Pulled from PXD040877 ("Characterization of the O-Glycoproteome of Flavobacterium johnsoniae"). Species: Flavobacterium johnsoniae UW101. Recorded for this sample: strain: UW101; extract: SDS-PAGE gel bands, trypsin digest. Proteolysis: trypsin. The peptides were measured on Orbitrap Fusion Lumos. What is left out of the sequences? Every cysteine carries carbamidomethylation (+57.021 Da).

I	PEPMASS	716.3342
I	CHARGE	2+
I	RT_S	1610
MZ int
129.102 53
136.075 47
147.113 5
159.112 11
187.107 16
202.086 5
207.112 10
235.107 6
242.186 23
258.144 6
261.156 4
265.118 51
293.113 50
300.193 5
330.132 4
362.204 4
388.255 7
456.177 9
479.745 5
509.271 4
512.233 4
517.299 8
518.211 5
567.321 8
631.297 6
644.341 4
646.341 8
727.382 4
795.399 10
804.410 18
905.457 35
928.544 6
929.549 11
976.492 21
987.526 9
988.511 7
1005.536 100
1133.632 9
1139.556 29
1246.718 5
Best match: YEYATSAEELQK
Posterior probability: 0.99
Mods: none; Monoisotopic mass: 1430.6565 Da; Share of listed intensity explained: 59%; Source protein: Formate-dependent phosphoribosylglycinamide formyltransferase (purT, A5FJ49); Measured neutral mass: 1430.654 Da; Order not fixed by the main ion series: Y1-E2, S6-A7, L10-Q11
Marked peaks:
129.102 y1-H2O
136.075 Imm-Y
147.113 y1
207.112 internal-YA-CO
235.107 internal-YA
258.144 y2-NH3
265.118 a2
293.113 b2
330.132 internal-AEE
388.255 y3
456.177 b3
479.745 y9-H2O²⁺
517.299 y4
646.341 y5
804.410 y7
905.457 y8
976.492 y9
1139.556 y10
Probably co-isolated: SVLKPIGQTFTNK/2 at m/z 716.91, with b2 187.107, y2 261.156, b3 300.193, y3 362.204, y4 509.271, y7 795.399, y9 1005.536, y10 1133.632, y11 1246.718